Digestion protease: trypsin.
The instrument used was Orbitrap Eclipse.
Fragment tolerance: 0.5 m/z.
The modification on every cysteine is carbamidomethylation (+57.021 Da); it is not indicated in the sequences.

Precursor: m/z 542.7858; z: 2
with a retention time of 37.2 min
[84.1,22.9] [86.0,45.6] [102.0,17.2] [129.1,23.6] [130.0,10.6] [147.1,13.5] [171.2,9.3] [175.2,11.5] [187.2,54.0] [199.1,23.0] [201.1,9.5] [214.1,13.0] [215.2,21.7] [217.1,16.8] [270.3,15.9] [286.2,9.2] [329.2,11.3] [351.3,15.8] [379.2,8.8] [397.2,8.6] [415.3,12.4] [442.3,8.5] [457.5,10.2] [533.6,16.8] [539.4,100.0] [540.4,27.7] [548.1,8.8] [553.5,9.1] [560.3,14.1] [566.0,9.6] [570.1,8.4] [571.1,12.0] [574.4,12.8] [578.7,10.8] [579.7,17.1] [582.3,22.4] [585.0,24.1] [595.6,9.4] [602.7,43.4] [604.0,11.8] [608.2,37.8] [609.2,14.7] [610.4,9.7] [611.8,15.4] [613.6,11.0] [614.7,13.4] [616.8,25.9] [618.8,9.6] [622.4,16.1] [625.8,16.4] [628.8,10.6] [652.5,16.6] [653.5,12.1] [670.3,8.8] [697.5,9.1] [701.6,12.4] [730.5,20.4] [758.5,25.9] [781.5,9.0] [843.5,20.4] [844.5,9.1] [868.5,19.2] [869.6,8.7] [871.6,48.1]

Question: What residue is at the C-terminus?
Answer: Arginine, written R.

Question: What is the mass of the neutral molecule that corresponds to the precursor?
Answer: 1083.557 Da [(m/z − 1.00728) × 2].

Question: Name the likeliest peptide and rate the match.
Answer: ESSELPLGPR
ID confidence: very high, 99%

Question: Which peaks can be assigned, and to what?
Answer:
86.0	immonium L/I
102.0	a1
175.2	y1
199.1	b2-H2O
217.1	b2
270.3	y5 2+
286.2	b3-H2O
329.2	y3
415.3	b4-H2O
442.3	y4
539.4	y5
540.4	y5 M+1
652.5	y6
781.5	y7
868.5	y8
869.6	y8 M+1

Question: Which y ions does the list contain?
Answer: y1, y3, y4, y5, y6, y7 and y8.

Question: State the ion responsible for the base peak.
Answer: The annotation at m/z 539.4 is y5, which stands for the last 5 residues (PLGPR), charge 1+.